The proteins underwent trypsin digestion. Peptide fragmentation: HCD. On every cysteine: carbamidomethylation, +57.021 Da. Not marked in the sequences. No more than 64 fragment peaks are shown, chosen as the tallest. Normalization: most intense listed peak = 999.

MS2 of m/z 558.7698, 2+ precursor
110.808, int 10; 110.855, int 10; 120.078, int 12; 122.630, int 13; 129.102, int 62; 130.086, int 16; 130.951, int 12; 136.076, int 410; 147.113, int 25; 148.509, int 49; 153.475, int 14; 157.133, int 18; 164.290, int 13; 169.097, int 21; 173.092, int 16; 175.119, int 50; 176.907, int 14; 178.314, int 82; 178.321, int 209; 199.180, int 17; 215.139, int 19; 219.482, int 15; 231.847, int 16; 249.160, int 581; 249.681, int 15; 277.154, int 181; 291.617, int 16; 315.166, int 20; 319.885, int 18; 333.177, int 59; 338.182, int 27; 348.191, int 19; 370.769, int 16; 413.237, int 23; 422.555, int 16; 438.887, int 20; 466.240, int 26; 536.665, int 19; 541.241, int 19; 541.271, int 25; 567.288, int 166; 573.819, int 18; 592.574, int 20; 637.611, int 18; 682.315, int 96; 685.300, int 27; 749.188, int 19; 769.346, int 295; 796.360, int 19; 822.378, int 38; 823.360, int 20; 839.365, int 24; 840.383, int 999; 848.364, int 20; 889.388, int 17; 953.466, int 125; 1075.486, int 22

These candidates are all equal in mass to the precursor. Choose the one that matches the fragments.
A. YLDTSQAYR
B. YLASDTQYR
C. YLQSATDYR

Option B.

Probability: 0.99
Fragment annotation:
136.076,imm(Y)
175.119,y1
249.160,a2
277.154,b2
338.182,y2
348.191,b3
466.240,y3
567.288,y4
682.315,y5
769.346,y6
822.378,y7-H2O
823.360,y7-NH3
840.383,y7
953.466,y8